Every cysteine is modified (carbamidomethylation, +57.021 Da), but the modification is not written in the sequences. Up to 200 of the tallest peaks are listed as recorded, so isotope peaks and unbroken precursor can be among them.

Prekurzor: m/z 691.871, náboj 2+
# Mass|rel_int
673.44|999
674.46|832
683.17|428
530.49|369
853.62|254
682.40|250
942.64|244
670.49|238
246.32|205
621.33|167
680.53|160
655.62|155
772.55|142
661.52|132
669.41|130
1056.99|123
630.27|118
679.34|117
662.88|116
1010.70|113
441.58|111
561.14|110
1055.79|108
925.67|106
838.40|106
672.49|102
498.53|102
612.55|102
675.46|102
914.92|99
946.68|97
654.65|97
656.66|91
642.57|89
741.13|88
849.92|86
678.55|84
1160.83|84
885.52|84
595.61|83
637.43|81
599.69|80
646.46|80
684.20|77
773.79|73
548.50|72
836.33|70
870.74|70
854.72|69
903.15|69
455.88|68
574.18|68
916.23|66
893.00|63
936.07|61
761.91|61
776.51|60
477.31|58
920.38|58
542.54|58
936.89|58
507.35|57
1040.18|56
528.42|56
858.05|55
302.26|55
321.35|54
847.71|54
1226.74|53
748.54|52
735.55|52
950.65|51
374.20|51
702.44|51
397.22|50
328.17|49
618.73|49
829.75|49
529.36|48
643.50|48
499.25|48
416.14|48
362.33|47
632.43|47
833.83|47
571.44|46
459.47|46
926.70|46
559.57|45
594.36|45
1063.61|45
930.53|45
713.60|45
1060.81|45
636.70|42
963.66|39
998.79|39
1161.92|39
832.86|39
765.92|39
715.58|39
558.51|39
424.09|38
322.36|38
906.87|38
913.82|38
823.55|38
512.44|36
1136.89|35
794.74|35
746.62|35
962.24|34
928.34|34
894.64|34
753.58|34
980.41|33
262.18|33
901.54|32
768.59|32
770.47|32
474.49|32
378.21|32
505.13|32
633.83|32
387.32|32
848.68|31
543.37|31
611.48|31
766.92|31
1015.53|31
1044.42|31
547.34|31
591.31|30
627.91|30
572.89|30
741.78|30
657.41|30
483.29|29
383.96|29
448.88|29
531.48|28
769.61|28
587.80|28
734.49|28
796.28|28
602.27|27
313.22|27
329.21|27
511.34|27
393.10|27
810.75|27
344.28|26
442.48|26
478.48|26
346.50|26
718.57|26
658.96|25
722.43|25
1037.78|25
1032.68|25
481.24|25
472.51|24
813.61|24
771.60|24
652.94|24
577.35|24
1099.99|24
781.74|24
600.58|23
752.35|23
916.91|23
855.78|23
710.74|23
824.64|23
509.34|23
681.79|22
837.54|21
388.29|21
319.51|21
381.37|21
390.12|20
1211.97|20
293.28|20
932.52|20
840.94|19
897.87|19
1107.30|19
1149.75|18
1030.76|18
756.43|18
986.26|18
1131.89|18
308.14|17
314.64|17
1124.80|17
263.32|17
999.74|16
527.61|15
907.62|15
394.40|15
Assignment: DIVLGNGPSPPIGF (0.99)
Modifications: none | Theoretical neutral mass: 1381.7242 Da | Matched intensity: 19% | Source protein: peptidylprolyl isomerase (SELMODRAFT_103854, D8RR83) | Protein positions: 39-52 | Observed mass: 1381.727 Da | Termini: one end was not made by the enzyme | Residues the ladder does not order: D1-V3, P8-S9, P11-I12, G13-F14
Peak annotations: 441.58 (b4), 442.48 (b4 M+1), 498.53 (b5), 530.49 (y5), 531.48 (y5 M+1), 595.61 (b6-NH3), 612.55 (b6), 669.41 (b7), 683.17 (precursor-H2O++), 853.62 (b9), 854.72 (b9 M+1), 885.52 (y9), 925.67 (y10-NH3), 926.70 (y10-NH3 M+1), 942.64 (y10), 950.65 (b10), 1055.79 (y11), 1160.83 (b12), 1161.92 (b12 M+1)

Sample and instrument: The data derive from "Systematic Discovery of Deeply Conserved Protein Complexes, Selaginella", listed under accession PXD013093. The sample material stems from Selaginella moellendorffii. The protease here was trypsin. The instrument in this experiment was Orbitrap Fusion Lumos. Fragment m/z values are accurate only to about 0.5.